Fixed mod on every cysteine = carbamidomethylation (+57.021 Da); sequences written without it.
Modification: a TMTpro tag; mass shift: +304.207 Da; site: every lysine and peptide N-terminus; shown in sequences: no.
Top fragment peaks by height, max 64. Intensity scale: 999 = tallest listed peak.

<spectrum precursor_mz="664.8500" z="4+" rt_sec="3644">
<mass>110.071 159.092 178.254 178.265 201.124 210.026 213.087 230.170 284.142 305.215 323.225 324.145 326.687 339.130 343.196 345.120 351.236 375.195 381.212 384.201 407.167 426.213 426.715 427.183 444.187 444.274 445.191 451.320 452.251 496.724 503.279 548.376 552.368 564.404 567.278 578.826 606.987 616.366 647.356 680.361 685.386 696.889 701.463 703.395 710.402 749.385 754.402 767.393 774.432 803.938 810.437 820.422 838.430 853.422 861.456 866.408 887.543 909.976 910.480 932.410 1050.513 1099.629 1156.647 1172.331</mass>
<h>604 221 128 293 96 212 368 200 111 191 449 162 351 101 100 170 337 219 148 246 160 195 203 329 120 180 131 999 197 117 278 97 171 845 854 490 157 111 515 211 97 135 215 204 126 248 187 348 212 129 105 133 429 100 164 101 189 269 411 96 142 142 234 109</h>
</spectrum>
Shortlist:
  M(ox)DISAPDVDVHGPDWHLK 0.99
Theoretical neutral mass: 2655.3612 Da
Cleavages seen: 16 of 17
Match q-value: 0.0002
Protein: AHNAK nucleoprotein (Ahnak, E9Q616)
Protein positions: 3948-3965
Species: Mus musculus
Order not fixed by the main ion series: P13-D14
Interpreted peaks:
451.320 y1
567.278 b2
564.404 y2
110.071 imm H
647.356 y8(2+)
578.826 y7(2+)
838.430 b5
910.480 y13(2+)+i
213.087 PD internal
767.393 b4
351.236 y3(2+)
427.183 PDVD internal
503.279 b2-CH4SO
909.976 y13(2+)
749.385 b4-H2O
1156.647 y7
159.092 imm W
701.463 y3
774.432 b5-CH4SO
680.361 b3
703.395 b4-CH4SO
452.251 b1
305.215 cleaved tag
887.543 y4
754.402 y10(2+)
444.274 y4(2+)
861.456 y12(2+)
324.145 WH internal
407.167 HGPD internal
606.987 y13(3+)
1050.513 b7
1099.629 y6
696.889 y9(2+)
820.422 b5-H2O
803.938 y11(2+)
616.366 b3-CH4SO
810.437 a5
201.124 IS internal

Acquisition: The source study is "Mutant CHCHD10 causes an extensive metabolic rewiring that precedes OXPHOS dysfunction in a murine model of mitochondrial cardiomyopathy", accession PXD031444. The sample material stems from Mus musculus. Experimental condition: material: heart. Protease for the digest: trypsin. The spectra come from Orbitrap Fusion Lumos, and fragmentation was by HCD.